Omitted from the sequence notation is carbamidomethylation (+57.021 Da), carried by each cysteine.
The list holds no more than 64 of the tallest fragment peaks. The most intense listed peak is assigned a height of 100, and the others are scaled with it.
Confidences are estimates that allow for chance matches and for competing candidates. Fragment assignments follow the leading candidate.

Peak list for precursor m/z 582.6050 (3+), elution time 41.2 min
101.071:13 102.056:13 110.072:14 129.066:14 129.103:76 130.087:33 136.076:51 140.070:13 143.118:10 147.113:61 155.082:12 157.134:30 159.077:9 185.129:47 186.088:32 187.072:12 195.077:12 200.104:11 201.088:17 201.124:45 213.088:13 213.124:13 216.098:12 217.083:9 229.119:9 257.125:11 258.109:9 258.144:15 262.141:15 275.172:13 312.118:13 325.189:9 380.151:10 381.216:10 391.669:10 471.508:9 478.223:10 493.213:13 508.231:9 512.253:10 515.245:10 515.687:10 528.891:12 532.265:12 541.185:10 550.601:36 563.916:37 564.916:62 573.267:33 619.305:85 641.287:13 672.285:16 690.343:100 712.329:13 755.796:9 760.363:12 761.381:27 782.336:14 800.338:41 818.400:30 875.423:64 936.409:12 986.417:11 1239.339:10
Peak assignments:
- 101.071: imm. Q
- 102.056: imm. E
- 129.066: internal AG
- 129.103: y(1)-H2O
- 130.087: y(1)-NH3
- 147.113: y(1)
- 157.134: a(2)
- 159.077: internal AS
- 185.129: b(2)
- 186.088: internal GAG
- 187.072: internal EG
- 200.104: internal AGA
- 201.088: internal AE
- 216.098: internal SQ
- 257.125: internal AGAG
- 258.109: internal QE
- 258.144: y(2)-NH3
- 275.172: y(2)
- 515.245: y(4)-NH3
- 619.305: y(5)
- 672.285: b(7)
- 690.343: y(6)
- 761.381: y(7)
- 782.336: b(9)-H2O
- 800.338: b(9)
- 818.400: y(8)
- 875.423: y(9)
Sequence: LAEGDGEAGAGGAASQEQK - 0.99
PTMs: none
Formula: C69H112N22O31
Calculated mass: 1744.7864 Da
Intensity explained: 57%
Bond coverage: 10 of 18
Protein match: Ras-responsive element-binding protein 1 (RREB1, Q92766)
Protein positions: 1374-1392
Protein's organism: Homo sapiens
Measured neutral mass: 1744.793 Da
Residues the ladder does not order: L1-A2, E3-E7, A8-G9, S15-E17

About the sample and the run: The sample material stems from Homo sapiens. Sample conditions: material: colorectal tissue, microdissected cells (FFPE); clinical group: adenoma. Proteins were proteolysed with trypsin. Spectra were acquired by HCD fragmentation.